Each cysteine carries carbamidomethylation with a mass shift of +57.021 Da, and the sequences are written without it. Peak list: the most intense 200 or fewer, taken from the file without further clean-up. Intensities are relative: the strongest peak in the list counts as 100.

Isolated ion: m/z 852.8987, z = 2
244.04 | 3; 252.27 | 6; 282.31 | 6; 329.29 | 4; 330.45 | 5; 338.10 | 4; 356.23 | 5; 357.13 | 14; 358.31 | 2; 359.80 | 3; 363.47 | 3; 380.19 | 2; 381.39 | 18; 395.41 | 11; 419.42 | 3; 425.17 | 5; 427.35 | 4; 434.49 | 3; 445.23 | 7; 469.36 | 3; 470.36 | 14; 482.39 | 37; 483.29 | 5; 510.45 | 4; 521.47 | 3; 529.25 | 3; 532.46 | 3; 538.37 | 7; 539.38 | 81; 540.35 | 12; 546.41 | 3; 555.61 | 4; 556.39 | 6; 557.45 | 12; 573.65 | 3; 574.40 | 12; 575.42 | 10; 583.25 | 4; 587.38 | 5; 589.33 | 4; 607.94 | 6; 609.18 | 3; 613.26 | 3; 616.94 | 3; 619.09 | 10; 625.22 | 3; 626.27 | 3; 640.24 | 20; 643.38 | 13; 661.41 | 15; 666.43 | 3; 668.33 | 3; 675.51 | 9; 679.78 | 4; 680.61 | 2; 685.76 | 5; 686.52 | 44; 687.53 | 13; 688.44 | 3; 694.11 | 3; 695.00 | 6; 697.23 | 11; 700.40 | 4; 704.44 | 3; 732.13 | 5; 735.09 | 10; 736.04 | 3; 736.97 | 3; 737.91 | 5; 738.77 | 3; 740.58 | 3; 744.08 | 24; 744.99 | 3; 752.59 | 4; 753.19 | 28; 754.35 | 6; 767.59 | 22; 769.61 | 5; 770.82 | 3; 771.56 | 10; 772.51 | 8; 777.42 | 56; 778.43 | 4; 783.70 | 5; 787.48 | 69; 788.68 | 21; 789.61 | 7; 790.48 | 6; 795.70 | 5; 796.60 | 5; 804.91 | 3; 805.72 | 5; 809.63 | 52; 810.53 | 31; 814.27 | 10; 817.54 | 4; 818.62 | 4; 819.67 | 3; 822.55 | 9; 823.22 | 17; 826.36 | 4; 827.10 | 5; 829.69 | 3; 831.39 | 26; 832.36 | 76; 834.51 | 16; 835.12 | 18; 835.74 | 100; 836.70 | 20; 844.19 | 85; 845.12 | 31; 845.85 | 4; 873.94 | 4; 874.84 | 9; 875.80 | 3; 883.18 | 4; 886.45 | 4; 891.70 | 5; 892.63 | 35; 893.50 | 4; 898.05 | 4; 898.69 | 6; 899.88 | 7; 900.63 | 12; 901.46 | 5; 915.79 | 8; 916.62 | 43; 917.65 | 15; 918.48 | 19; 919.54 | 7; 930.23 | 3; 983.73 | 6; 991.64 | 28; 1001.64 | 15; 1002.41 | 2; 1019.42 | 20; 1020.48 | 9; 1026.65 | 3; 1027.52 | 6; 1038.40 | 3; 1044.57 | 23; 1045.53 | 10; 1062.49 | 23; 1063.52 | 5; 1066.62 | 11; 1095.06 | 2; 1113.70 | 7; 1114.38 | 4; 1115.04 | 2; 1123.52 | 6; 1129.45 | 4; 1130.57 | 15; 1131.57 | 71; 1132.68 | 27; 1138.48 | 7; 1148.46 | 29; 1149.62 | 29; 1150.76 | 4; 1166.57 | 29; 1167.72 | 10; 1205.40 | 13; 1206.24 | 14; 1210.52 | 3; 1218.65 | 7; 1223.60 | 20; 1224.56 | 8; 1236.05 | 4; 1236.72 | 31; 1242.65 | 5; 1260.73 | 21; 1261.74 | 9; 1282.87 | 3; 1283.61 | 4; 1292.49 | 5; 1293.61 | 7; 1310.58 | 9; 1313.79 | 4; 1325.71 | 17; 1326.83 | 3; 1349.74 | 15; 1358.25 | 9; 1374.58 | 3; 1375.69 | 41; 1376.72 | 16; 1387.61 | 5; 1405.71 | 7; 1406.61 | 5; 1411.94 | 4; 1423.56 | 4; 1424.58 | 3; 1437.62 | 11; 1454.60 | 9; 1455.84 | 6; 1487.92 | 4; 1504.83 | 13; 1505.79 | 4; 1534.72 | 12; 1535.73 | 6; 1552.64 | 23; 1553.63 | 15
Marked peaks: 282.31 y2 +EK[Label:13C(6)]; 395.41 y3 +L; 482.39 y4 +S; 539.38 y5 +G; 686.52 y6 +F; 787.48 y7 +T; 916.62 y8 +E; 1044.57 y9 +Q; 1131.57 y10 +S; 1260.73 y11 +E; 1375.69 y12 +D; 1504.83 y13 +E; 753.19 y13^2+; 809.63 y14^2+ +L; 445.23 b4; 574.40 b5 +E; 661.41 b6 +S; 918.48 b8 +QE; 1019.42 b9 +T; 1166.57 b10 +F; 1223.60 b11 +G; 1310.58 b12 +S; 1552.64 b14 +LE; 1242.65 y11-H2O; 556.39 b5-H2O; 643.38 b6-H2O; 1148.46 b10-H2O; 1149.62 b10-NH3; 1293.61 b12-NH3; 1405.71 b13-H2O; 1534.72 b14-H2O; 546.41 a5; 844.19 p-H2O^2+; 483.29 y4 iso1; 540.35 y5 iso1; 687.53 y6 iso1; 788.68 y7 iso1; 917.65 y8 iso1; 919.54 b8 iso1; 1020.48 b9 iso1; 1045.53 y9 iso1; 1132.68 y10 iso1; 1150.76 b10-NH3 iso1; 1167.72 b10 iso1; 1224.56 b11 iso1; 1261.74 y11 iso1; 1376.72 y12 iso1; 1505.79 y13 iso1; 1553.63 b14 iso1
Leading candidate: SLEDESQETFGSLEK[Label:13C(6)]
Reliability: very high
Mods: a heavy SILAC label on K15; Chemical formula: C65[13C]6H111N17O31; Monoisotopic mass: 1703.7833 Da; Precursor mass error: -0.3 ppm; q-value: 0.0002; From protein: Nestin (Nes, Q6P5H2); Residues: 1010-1024

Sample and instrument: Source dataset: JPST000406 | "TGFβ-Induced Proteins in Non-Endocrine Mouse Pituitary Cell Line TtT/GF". The biological material was derived from Mus musculus. Experimental condition: strain: TtT/GF; material: cultured cells; silac mix: vehicle (light) and TGFβ (heavy); fraction: fraction 1. The digesting enzyme was trypsin. Instrument | LTQ Orbitrap. Fragment masses are of low resolution, good to about 0.5 m/z.